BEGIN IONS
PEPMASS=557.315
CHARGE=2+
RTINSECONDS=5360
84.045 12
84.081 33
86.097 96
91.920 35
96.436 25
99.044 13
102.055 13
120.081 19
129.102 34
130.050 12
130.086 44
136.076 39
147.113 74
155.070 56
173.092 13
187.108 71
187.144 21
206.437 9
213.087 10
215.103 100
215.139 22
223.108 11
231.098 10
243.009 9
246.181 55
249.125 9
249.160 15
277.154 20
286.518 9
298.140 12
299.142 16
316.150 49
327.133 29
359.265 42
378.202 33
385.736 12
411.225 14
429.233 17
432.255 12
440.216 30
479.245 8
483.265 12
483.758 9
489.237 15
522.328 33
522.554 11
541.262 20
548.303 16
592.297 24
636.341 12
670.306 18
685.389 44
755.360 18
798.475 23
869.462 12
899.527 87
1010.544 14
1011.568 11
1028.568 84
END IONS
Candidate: AE[Methyl]TLYYIVK, probability 0.75
Peak annotations:
147.113 y(1)
246.181 y(2)
359.265 y(3)
522.328 y(4)
685.389 y(5)
798.475 y(6)
899.527 y(7)
215.103 b(2)
316.150 b(3)
429.233 b(4)
592.297 b(5)
755.360 b(6)
129.102 y(1)-18
130.086 y(1)-17
298.140 b(3)-18
411.225 b(4)-18
187.108 a(2)
548.303 p-18^2
187.144 int. TL-28
215.139 int. TL
249.160 int. LY-28
277.154 int. LY
327.133 int. YY
378.202 int. TLY
440.216 int. LYY
541.262 int. TLYY
84.081 imm. K-17
86.097 imm. L/I
136.076 imm. Y

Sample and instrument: Enzymatic digestion was performed using trypsin. Instrument: Q Exactive; fragmentation: HCD.